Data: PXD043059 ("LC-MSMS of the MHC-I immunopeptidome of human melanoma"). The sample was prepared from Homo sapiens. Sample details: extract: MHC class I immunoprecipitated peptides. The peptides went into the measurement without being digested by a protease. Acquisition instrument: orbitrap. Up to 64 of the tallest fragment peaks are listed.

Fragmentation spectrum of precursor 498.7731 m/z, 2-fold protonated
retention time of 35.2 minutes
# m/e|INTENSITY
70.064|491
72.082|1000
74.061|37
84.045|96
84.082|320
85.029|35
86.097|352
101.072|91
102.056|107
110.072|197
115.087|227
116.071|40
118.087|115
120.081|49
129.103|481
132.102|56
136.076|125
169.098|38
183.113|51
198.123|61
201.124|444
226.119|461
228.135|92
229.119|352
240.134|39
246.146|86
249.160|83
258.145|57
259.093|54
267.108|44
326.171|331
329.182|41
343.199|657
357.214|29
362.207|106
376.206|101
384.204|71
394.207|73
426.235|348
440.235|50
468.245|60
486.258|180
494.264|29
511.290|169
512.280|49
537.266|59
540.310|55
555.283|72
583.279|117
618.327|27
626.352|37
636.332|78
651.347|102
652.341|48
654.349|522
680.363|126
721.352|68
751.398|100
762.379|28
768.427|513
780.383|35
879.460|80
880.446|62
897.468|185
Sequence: VEKEPAPQV
Confidence: 0.99
Theoretical neutral mass: 995.5288 Da | Error: +2.9 ppm | Bond coverage: 7 of 8 | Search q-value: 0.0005 | Species: Homo sapiens | Observed mass: 995.532 Da | Stretches of unproven order: P5-A6
Marked peaks: y1 118.087 | y2 246.146 | y3 343.199 | y5 511.290 | y7 768.427 | y8 897.468 | b2 229.119 | b3 357.214 | b4 486.258 | b6 654.349 | b7 751.398 | b7++ 376.206 | b8 879.460 | b8++ 440.235 | y2-H2O 228.135 | y3-NH3 326.171 | y5-NH3 494.264 | y8-NH3 880.446 | b4-H2O 468.245 | b6-H2O 636.332 | a2 201.124 | a6 626.352 | int PA 169.098 | int PQ-CO 198.123 | int PQ 226.119 | int EK-H2O 240.134 | int EK 258.145 | int PAPQ 394.207 | int KEPA 426.235 | P immonium 70.064 | V immonium 72.082 | E-H2O immonium 84.045 | K-NH3 immonium 84.082 | Q immonium 101.072 | E immonium 102.056